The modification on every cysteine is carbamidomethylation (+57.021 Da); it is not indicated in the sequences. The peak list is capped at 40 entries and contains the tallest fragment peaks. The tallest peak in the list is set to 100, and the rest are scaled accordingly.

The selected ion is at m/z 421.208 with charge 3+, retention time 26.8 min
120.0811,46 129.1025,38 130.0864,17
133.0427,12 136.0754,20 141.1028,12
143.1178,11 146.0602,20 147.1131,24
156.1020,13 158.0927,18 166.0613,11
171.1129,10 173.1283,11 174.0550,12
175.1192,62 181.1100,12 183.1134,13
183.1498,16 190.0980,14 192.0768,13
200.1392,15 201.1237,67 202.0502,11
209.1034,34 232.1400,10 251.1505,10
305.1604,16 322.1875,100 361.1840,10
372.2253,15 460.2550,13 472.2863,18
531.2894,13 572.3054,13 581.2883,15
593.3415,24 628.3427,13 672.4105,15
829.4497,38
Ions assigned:
y1+: 175.1192
y2+: 322.1875
y4+: 581.2883
y1-NH3+: 158.0927
y2-NH3+: 305.1604
a2+: 200.1392
immonium F: 120.0811
immonium C(cam): 133.0427
Call: NIHTTNCVFR (90%)
Mods: only the fixed ones; Molecular formula: C53H84N18O16S; Backbone bonds with an ion: 3 of 9; Order not shown by the fragments: N1-N6, C7-V8

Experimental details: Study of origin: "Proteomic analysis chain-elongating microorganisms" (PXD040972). Recorded for this sample: organism: Clostridium kluyveri-dominated enrichment culture; material: cell pellet; medium: mineral medium. Digest: trypsin. How were the spectra acquired? On Q Exactive, using HCD.